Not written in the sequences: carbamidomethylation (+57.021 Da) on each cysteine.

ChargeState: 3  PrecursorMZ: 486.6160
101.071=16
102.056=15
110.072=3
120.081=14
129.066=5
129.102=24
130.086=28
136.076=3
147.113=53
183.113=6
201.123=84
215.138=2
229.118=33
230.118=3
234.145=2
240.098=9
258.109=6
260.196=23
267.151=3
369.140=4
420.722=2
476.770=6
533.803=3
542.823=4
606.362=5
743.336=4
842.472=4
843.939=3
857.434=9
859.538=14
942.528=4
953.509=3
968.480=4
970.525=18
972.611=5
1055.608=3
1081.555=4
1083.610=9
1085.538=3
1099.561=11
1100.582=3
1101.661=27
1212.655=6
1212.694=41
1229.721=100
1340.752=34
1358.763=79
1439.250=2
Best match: VEQELGRVSSLIK, 99%
Modifications: none
Formula: C63H112N18O21
Precursor error: +0.8 ppm
Explained intensity: 80%
Cleavages seen: 7 of 12
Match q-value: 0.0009
Species: Danio rerio
Measured neutral mass: 1456.826 Da
Stretches of unproven order: G6-L11
What each peak is: 147.113 is y1 | 260.196 is y2 | 859.538 is y8 | 972.611 is y9 | 1101.661 is y10 | 1229.721 is y11 | 1358.763 is y12 | 229.118 is b2 | 129.102 is y1-H2O | 130.086 is y1-NH3 | 542.823 is y10-NH3++ | 1212.694 is y11-NH3 | 606.362 is y11-H2O++ | 1340.752 is y12-H2O | 201.123 is a2 | 240.098 is internal EQ-H2O | 258.109 is internal EQ | 101.071 is imm(Q) | 102.056 is imm(E)

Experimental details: The sample analysed here came from Danio rerio. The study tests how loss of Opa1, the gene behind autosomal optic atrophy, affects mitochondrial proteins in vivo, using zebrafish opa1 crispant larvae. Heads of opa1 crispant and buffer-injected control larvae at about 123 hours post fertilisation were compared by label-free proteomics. Experimental condition: material: larval heads. Digestion of the proteins employed trypsin. The experiment used Q Exactive as its mass spectrometer. Note that fragments of known charge are reported as if singly charged.